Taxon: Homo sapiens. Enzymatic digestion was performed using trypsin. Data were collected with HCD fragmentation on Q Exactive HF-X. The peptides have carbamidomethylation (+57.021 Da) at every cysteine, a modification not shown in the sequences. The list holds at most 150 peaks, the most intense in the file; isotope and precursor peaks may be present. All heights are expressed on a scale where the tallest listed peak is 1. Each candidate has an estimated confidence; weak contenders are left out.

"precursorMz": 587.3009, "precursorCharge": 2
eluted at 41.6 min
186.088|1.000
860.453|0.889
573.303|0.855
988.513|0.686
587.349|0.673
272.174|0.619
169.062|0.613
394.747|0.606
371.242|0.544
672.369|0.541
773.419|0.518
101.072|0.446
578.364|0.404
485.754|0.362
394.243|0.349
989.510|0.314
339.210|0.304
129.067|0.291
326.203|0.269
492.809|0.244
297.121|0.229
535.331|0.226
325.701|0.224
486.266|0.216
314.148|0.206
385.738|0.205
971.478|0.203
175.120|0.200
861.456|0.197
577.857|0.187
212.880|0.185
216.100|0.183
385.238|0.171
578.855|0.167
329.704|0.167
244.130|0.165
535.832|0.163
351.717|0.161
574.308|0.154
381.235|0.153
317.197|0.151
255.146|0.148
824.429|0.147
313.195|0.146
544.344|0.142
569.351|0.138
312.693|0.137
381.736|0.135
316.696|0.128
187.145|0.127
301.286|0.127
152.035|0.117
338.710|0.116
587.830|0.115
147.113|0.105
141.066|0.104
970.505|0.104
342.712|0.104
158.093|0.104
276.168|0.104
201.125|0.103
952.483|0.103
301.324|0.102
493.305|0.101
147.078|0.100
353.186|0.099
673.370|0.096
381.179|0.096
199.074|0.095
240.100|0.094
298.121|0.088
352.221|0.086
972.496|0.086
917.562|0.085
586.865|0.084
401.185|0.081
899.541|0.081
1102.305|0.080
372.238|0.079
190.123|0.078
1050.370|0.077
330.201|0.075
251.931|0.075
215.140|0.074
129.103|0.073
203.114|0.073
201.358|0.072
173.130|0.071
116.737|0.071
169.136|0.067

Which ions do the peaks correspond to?
175.120 y1 +R, 272.174 y2 +P, 371.242 y3 +V, 486.266 y4 +D, 573.303 y5 +S, 672.369 y6 +V, 773.419 y7 +T, 860.453 y8 +S, 988.513 y9 +Q, 186.088 b2 +GQ, 314.148 b3 +Q, 401.185 b4 +S, 255.146 y2-NH3, 970.505 y9-H2O, 971.478 y9-NH3, 485.754 y9-H2O++, 169.062 b2-NH3, 297.121 b3-NH3, 158.093 a2, 173.130 TV-CO internal, 201.125 TV internal, 216.100 QS internal, 101.072 immonium Q, 298.121 b3-NH3 isotope, 574.308 y5 isotope, 673.370 y6 isotope, 861.456 y8 isotope, 989.510 y9 isotope

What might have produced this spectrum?
GQQSTVSDVPR
P(correct): 0.99

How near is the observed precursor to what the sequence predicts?
Referenced to the computed m/z of 587.2966, the error is +7.4 ppm.

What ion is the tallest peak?
The peak at m/z 186.088 comes from b2, that is, the first 2 residues (GQ), charge 1+.